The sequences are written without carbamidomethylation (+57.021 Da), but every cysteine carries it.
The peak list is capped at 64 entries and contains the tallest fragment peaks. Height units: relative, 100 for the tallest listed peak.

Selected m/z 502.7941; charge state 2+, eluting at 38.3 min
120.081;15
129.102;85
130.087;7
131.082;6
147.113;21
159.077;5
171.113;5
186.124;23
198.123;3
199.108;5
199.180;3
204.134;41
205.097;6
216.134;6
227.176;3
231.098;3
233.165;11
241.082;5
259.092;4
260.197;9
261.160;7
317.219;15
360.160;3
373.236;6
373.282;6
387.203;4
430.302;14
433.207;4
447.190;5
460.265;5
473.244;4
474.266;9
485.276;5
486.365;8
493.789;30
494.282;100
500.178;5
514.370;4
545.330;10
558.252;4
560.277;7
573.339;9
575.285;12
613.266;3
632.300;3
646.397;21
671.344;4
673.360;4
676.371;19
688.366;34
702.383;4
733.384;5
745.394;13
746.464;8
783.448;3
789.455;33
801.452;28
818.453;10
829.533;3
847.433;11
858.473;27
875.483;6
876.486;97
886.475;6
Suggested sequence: KSLMDIIGK
Confidence in the match: near certain
Chemical formula: C44H81N11O13S | Precursor error: +0.0 ppm | Intensity explained: 72% | Backbone bonds with an ion: 8 of 8 | Stretches of unproven order: none
Interpreted peaks:
m/z 494.282: p-NH3^2
m/z 876.486: y8
m/z 129.102: y1-H2O
m/z 204.134: y2
m/z 688.366: b6
m/z 789.455: y7
m/z 493.789: p-H2O^2
m/z 801.452: b7
m/z 858.473: b8
m/z 186.124: y2-H2O
m/z 147.113: y1
m/z 676.371: y6
m/z 317.219: y3
m/z 430.302: y4
m/z 575.285: b5
m/z 545.330: y5
m/z 130.087: y1-NH3
m/z 216.134: b2
m/z 171.113: int(IG)
m/z 447.190: int(SLMD)
m/z 199.108: b2-NH3
m/z 473.244: int(LMDI)
m/z 671.344: b6-NH3
m/z 227.176: int(II)
m/z 360.160: int(LMD)
m/z 198.123: b2-H2O
m/z 199.180: int(II-CO)
m/z 783.448: b7-H2O

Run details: Fragmentation = HCD. Source: synthetic peptides.